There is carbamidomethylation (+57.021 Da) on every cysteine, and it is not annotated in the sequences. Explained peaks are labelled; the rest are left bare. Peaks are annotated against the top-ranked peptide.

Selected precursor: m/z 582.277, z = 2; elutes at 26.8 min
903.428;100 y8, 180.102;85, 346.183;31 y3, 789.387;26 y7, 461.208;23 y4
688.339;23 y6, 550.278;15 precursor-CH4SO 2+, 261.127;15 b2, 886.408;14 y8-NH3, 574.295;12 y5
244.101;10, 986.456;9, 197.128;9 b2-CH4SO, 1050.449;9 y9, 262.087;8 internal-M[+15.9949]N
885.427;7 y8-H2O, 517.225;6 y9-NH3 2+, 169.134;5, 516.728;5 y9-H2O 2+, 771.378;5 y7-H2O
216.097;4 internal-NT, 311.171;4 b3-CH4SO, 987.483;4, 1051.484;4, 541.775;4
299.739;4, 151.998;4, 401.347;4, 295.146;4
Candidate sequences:
  IM[+15.9949]NTNIDGNR: 99%
Mods: oxidation on M2; Elemental formula: C45H78N16O18S; Calculated monoisotopic mass: 1162.5401 Da; Matched intensity: 70%; Bonds covered: 7 of 9; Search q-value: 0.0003; Source protein: Small ribosomal subunit protein uS13 (RvY_07609-1, A0A1D1V5E8); Protein's organism: Ramazzottius varieornatus; Observed mass: 1162.539 Da

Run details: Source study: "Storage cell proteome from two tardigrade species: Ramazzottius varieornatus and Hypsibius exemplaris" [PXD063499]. Species in the dataset: Ramazzottius varieornatus and Hypsibius exemplaris. Proteins were proteolysed with trypsin. The instrument was Orbitrap Exploris 480, and the fragmentation method was HCD.